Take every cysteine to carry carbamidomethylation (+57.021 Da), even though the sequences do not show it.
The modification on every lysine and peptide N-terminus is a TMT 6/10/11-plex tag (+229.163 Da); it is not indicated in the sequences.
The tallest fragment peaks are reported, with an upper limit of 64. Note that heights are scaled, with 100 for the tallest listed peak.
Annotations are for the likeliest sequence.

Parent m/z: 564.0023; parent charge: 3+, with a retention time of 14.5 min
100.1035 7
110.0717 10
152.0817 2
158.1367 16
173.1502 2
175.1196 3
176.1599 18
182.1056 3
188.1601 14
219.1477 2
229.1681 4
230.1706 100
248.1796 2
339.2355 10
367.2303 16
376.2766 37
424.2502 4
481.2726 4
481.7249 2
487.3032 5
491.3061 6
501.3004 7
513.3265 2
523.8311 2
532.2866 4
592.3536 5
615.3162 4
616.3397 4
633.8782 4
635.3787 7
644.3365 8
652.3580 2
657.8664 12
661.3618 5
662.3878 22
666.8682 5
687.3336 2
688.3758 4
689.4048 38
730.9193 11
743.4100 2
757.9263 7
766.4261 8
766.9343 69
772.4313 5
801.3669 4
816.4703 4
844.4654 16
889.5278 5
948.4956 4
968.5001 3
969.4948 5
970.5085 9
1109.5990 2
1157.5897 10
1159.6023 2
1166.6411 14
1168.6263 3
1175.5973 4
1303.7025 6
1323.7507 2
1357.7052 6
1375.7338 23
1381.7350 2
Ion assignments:
mz,ion
376.2766,y1
491.3061,y2
592.3536,y3
689.4048,y4
523.8311,y5++
633.8782,y7++
662.3878,y8++
367.2303,b1
424.2502,b2
481.2726,b3
644.3365,b4
501.3004,b5++
657.8664,b8++
339.2355,a1
616.3397,a4
110.0717,immonium H
230.1706,whole tag
Putative IDs: {"HGGYKPTDK": 0.99}
Share of listed intensity explained: 46%; Cleavages seen: 8 of 8; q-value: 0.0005; Protein's organism: Homo sapiens

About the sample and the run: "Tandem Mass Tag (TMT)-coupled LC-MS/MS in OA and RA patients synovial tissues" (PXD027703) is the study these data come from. The specimen is from Homo sapiens. Sample details: run type: fraction series; material: synovial tissue; mixed groups: rheumatoid arthritis pools and osteoarthritis pools; extract: high pH reversed-phase peptide fraction. The digestion used trypsin. MS2 spectra: HCD, acquired on Q Exactive.